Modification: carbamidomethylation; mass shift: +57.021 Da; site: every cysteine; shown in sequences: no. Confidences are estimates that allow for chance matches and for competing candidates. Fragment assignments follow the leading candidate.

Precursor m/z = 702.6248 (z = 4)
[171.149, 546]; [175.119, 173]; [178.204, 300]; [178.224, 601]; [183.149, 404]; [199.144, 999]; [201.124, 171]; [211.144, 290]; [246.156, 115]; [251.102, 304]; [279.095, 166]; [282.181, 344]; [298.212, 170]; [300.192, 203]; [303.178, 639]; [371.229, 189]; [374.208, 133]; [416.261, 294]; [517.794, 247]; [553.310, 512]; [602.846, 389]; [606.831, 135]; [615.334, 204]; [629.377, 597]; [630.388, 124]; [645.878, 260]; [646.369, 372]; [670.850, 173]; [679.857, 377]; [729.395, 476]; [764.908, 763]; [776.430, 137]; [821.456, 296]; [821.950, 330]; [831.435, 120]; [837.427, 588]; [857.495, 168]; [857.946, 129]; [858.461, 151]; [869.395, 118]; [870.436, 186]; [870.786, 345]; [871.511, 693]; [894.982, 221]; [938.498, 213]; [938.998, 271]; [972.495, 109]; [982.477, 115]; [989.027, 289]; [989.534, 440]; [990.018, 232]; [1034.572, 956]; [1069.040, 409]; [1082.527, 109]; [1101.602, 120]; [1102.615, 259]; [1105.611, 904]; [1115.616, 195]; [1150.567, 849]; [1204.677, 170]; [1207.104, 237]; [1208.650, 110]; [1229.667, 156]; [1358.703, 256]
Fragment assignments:
199.144  b2
1150.567  y18²⁺
764.908  y12²⁺
837.427  y20³⁺
171.149  a2
729.395  y11²⁺
989.534  y16²⁺ M+1
1069.040  y17²⁺
679.857  y10²⁺
821.950  y13²⁺ M+1
821.456  y13²⁺
989.027  y16²⁺
938.998  y15²⁺ M+1
1358.703  y10
1207.104  y19²⁺
894.982  y14²⁺
938.498  y15²⁺
615.334  y9²⁺
670.850  y10-H2O²⁺
175.119  y1
298.212  b3
857.495  y6
1229.667  y9
374.208  PIY internal
831.435  b7
246.156  y2
Likeliest peptide: VVVPIYCTSFLAVEEDKQQK[+114.0429]IAR
ID confidence: probable
Not ruled out: n/a
Modifications: a diglycine remnant of ubiquitin on K20 | Formula: C125H203N33O38S | Monoisotopic mass: 2806.4688 Da | Mass error: +0.5 ppm | Intensity explained: 44% | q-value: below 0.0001 | Protein's organism: Homo sapiens | Precursor neutral mass: 2806.470 Da | Order not shown by the fragments: E15-K17, Q18-I21

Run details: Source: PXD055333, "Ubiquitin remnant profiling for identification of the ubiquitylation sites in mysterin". This one is from Homo sapiens. The protein sample was treated with trypsin for digestion. The mass spectrometer used was Orbitrap Fusion Lumos, with HCD as the fragmentation method.